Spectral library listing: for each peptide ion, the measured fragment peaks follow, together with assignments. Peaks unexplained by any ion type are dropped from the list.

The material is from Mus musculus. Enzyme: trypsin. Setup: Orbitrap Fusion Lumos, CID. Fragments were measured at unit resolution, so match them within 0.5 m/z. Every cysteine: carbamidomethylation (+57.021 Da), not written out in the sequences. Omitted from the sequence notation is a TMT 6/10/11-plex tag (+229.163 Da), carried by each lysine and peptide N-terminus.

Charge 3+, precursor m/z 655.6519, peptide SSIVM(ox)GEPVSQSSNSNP
  475.4: 100 <b(7)++>
  499.6: 7 <y(10)-H2O++>
  517.3: 11 <b(3)>
  573.6: 55 <b(9)++>
  588.1: 7 <y(6)-NH3>
  605.2: 12 <y(6)>
  616.3: 39 <b(4)>
  671.9: 6 <b(11)-H2O++>
  820.2: 17 <y(8)>
  859.3: 6 <b(15)-H2O++>
  868.6: 22 <b(15)++>
  925.8: 44 <b(16)++>
  949.3: 50 <b(7)>
  1016.4: 34 <y(10)>
Assignment confidence: 99%

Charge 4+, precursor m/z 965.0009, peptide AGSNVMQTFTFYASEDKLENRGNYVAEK
  376.3: 26 <y(1)>
  509.8: 28 <b(8)++>
  559.3: 64 <b(4)>
  560.3: 20 <b(4) isotope>
  576.2: 46 <y(3)>
  630.3: 21 <a(5)>
  640.5: 82 <y(9)++ or b(5)-H2O>
  658.4: 100 <b(5)>
  659.4: 26 <b(5) isotope>
  675.4: 22 <y(4)>
  789.3: 45 <b(6)>
  917.4: 62 <b(7)>
  918.5: 41 <b(7) isotope>
  950.5: 45 <b(21)+++>
  1009.3: 27 <y(7)>
  1018.3: 41 <b(8)>
  1062.4: 78 <y(14)++>
  1105.8: 34 <y(15)++>
  1140.9: 35 <y(16)++>
  1222.9: 72 <y(17)++>
  1296.5: 49 <y(18)++>
Assignment confidence: 99%